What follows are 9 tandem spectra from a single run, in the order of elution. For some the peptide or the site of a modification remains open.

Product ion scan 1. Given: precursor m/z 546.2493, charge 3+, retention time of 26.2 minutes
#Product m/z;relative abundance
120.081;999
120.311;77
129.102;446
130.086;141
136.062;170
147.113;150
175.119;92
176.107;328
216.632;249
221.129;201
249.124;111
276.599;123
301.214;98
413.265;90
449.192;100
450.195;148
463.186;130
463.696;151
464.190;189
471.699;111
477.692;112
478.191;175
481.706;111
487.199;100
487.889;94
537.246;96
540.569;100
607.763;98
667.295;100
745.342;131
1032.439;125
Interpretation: FTNNKNHNEDFEK
Confidence: strong, 95%
Protein's organism: Segatella baroniae
Fragment matches: 120.081 Imm-F; 129.102 y1-H2O; 221.129 a2; 147.113 y1; 130.086 y1-NH3; 745.342 y12^2+; 1032.439 y8; 249.124 b2; 667.295 y5; 607.763 b10^2+

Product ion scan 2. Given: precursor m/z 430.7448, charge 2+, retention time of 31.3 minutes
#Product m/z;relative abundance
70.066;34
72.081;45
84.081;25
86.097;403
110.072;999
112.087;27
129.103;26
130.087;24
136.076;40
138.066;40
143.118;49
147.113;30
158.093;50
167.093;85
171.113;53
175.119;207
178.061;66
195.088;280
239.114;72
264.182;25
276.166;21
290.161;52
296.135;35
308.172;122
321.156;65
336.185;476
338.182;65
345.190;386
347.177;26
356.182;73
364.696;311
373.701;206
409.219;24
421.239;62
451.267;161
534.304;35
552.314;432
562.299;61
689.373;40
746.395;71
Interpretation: LGHTLYR as its M+1 isotope
Confidence: strong, 90%
Fragment matches: 110.072 Imm-H; 336.185 y5-H2O^2+; 552.314 y4; 86.097 Imm-L/I; 345.190 y5^2+; 364.696 y6-H2O^2+; 195.088 int GH; 175.119 y1; 373.701 y6^2+; 451.267 y3; 308.172 b3; 167.093 int GH-CO; 239.114 int HT; 746.395 y6; 321.156 y2-NH3; 338.182 y2; 421.239 prec-H2O^2+; 171.113 b2; 290.161 b3-H2O; 158.093 y1-NH3; 143.118 a2; 136.076 Imm-Y; 689.373 y5; 534.304 y4-H2O; 296.135 int GHT; 112.087 Imm-R-NH3; 409.219 b4

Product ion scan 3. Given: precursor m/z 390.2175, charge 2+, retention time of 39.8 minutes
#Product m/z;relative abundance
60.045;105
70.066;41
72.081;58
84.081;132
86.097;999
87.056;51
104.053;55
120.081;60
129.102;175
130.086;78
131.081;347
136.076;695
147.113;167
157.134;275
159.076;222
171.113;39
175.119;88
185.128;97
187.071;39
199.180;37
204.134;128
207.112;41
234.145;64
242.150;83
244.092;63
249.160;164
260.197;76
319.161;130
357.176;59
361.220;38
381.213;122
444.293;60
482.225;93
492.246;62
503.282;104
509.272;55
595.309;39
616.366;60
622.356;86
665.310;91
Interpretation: VVVYDGK
Confidence: moderate, 80%
Fragment matches: 136.076 Imm-Y; 129.102 y1-H2O; 147.113 y1; 84.081 Imm-K-NH3; 319.161 y3; 204.134 y2; 381.213 prec-H2O^2+; 482.225 y4; 130.086 y1-NH3; 72.081 Imm-V

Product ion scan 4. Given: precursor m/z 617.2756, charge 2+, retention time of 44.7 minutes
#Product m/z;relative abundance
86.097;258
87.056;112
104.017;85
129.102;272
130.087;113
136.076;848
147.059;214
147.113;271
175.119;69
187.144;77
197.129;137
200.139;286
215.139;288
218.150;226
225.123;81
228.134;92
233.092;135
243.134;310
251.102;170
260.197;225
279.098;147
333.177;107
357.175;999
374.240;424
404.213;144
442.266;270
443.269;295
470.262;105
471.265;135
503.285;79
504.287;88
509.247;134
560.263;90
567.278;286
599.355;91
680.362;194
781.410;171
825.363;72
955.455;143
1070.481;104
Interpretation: no confident match

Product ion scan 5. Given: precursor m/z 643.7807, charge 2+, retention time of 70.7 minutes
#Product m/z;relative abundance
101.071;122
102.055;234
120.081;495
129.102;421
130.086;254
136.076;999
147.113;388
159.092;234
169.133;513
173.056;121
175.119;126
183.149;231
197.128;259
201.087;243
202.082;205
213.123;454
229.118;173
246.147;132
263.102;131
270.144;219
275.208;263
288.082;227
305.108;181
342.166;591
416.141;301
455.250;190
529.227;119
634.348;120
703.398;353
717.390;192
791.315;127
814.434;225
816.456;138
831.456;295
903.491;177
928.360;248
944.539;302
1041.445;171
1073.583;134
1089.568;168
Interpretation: DGDQIDFYSNI
Confidence: strong, 90%
Protein's organism: Segatella baroniae
Fragment matches: 136.076 Imm-Y; 120.081 Imm-F; 416.141 b4; 288.082 b3; 229.118 y2-NH3; 246.147 y2; 791.315 b7; 101.071 Imm-Q; 173.056 b2; 529.227 b5

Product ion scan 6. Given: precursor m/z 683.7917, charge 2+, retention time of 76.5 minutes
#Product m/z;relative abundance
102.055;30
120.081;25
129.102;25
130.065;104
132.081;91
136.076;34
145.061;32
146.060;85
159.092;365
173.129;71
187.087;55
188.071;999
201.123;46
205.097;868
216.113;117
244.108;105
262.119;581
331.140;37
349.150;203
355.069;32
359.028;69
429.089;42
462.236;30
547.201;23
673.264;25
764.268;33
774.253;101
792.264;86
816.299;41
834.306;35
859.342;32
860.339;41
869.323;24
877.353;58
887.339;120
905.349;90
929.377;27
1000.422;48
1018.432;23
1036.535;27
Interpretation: no reliable match

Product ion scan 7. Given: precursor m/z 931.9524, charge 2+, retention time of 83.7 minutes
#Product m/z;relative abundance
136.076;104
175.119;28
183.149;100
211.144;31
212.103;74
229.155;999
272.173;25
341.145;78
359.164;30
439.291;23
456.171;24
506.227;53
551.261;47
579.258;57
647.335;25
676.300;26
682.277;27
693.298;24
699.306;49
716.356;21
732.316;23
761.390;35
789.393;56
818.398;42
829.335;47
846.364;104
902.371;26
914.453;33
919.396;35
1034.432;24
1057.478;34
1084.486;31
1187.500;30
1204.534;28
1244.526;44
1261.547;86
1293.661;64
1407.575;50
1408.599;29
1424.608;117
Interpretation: no peptide assigned

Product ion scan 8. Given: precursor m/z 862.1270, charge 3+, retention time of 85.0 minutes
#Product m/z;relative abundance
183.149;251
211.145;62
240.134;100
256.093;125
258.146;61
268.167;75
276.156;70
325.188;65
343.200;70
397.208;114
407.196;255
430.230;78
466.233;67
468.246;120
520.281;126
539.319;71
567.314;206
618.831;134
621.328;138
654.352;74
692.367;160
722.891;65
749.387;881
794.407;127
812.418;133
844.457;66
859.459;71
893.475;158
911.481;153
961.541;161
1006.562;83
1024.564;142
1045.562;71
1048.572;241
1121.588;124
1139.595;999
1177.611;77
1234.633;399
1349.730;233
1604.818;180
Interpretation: unassigned

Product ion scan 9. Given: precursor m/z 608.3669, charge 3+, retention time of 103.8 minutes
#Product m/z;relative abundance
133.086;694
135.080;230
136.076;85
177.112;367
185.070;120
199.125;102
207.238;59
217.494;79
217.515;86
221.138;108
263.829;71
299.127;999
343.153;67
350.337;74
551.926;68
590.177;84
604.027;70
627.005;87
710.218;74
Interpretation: no peptide assigned

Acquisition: Sample: Segatella baroniae B14. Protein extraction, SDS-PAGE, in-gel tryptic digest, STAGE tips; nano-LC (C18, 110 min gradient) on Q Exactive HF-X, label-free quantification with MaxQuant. The sample: strain: B14; material: cells; medium: M2-B. The digesting enzyme was trypsin. Method used for fragmentation: HCD.